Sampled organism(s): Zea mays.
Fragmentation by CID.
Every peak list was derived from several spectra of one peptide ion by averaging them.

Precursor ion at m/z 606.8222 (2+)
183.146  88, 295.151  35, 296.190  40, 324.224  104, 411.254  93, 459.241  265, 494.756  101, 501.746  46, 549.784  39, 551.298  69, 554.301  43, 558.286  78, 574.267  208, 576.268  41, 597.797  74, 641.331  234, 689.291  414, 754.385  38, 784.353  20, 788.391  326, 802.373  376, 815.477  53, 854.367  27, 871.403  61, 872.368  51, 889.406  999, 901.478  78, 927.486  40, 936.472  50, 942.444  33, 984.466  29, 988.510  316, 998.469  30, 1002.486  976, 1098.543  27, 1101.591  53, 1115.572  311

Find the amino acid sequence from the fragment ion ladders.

Precursor m/z = 606.8222, charge = 2+, neutral mass = 1211.630 Da.

Start at 19.018 (water plus a proton) and follow the y series from the C-terminus:
y? 459.241: +440.223 = residues not identified by this step
y? 574.267: +115.026 = D
y? 689.291: +115.024 = D
y? 802.373: +113.082 = L/I
y? 889.406: +87.033 = S
y? 1002.486: +113.080 = L/I
y? 1115.572: +113.086 = L/I
From the end of the y ladder to the whole peptide (MH+): 97.07 = P

We read the b series from the N-terminus, starting from a proton (1.007):
b? 324.224: +323.217 = residues not identified by this step
b? 411.254: +87.030 = S
b? 754.385: +343.131 = residues not identified by this step
How far from the last b ion to MH+ minus water? 440.24 = residues not identified by this step

Partial sequence: PLLSLDD<gap 440.223>. L stands for leucine or isoleucine, which have the same mass.

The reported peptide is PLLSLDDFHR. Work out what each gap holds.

440.223: FHR, 440.228 by calculation
Calculated mass 1211.630 Da; observed 1211.630 Da.

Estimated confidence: 99%
Peaks accounted for: 459.241 = y3; 574.267 = y4; 689.291 = y5; 802.373 = y6; 889.406 = y7; 1002.486 = y8; 501.746 = y8++; 1115.572 = y9; 558.286 = y9++; 324.224 = b3; 411.254 = b4; 754.385 = b7; 295.151 = y2-NH3; 784.353 = y6-H2O; 871.403 = y7-H2O; 872.368 = y7-NH3; 984.466 = y8-H2O; 1098.543 = y9-NH3; 183.146 = a2